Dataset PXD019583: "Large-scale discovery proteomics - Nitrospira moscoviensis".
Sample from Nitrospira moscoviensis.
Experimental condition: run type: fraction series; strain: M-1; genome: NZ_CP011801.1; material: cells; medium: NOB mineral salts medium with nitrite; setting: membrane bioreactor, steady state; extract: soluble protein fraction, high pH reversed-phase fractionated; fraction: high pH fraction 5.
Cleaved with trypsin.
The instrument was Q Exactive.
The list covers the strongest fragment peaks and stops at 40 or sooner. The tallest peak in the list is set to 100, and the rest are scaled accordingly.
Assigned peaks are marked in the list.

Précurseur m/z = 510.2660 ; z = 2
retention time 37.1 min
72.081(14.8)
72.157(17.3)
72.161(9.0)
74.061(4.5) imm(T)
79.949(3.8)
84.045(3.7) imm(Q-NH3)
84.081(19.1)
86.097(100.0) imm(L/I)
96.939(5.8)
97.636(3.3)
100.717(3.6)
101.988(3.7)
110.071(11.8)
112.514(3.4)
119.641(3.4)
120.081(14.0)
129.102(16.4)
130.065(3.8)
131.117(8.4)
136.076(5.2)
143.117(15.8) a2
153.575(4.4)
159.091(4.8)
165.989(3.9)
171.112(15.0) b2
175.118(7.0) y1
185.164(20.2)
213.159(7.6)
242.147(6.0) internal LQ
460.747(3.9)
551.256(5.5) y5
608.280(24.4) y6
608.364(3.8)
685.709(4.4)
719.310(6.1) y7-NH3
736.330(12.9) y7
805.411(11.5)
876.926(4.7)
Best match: GLLQGSMTGR
Match confidence: 99%
Modified residues: none | Formula: C41H74N14O14S | Protein match: Type IV pilus assembly protein PilO (NITMOv2_3361, A0A0K2GFL7) | Measured neutral mass: 1018.517 Da | Order not fixed by the main ion series: G1-L2, S6-G9